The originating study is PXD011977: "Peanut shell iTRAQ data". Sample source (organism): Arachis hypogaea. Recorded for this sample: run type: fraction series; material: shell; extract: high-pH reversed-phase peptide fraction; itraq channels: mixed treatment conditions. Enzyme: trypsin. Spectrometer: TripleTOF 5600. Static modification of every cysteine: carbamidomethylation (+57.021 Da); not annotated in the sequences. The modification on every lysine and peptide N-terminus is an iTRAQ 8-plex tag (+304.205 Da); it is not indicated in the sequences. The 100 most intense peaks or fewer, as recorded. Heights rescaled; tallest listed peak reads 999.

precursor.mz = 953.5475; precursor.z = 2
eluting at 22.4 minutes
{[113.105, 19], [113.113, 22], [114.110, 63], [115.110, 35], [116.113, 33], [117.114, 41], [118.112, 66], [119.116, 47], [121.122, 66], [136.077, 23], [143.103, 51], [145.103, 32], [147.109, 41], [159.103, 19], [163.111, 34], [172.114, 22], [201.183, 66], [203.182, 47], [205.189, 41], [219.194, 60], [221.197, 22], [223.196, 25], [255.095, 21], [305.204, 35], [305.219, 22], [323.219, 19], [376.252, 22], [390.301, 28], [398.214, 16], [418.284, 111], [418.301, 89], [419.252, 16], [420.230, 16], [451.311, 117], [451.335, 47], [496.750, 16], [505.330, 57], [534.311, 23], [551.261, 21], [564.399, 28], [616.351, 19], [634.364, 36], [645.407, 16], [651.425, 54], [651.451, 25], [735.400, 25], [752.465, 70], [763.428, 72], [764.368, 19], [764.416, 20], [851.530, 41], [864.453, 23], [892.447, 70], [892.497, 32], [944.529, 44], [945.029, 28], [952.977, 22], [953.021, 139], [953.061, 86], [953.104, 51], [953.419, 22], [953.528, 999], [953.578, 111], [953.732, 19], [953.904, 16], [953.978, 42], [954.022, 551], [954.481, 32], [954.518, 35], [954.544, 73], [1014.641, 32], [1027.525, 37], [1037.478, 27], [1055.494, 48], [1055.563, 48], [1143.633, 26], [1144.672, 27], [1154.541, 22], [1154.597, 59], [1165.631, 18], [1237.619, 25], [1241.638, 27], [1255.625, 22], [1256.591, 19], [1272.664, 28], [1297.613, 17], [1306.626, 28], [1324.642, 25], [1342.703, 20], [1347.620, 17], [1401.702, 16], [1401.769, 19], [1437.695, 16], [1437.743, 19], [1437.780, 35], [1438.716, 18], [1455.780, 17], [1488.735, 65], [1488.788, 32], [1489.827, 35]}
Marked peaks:
451.311: y1 +K
564.399: y2 +I
651.425: y3 +S
1401.769: y9
1488.788: y10 +S
418.301: b1 +I
505.330: b2 +S
634.364: b3 +E
763.428: b4 +E
892.447: b5 +E
1154.597: b7 +YV
1255.625: b8 +T
1455.780: b10 +SI
616.351: b3-H2O
1237.619: b8-H2O
1324.642: b9-H2O
1437.743: b10-H2O
390.301: a1
944.529: p-H2O²⁺
136.077: immonium Y
113.105: tag reporter
113.113: tag reporter
114.110: tag reporter
115.110: tag reporter
116.113: tag reporter
117.114: tag reporter
118.112: tag reporter
119.116: tag reporter
121.122: tag reporter
945.029: p-H2O²⁺+i
Shortlist: {"ISEEEYVTSIK": "99%"}
Formula: C71[13C]14H140N18[15N]2O28
Theoretical neutral mass: 1905.0556 Da
Precursor mass error: +13.0 ppm
Measured neutral mass: 1905.080 Da
Stretches of unproven order: Y6-V7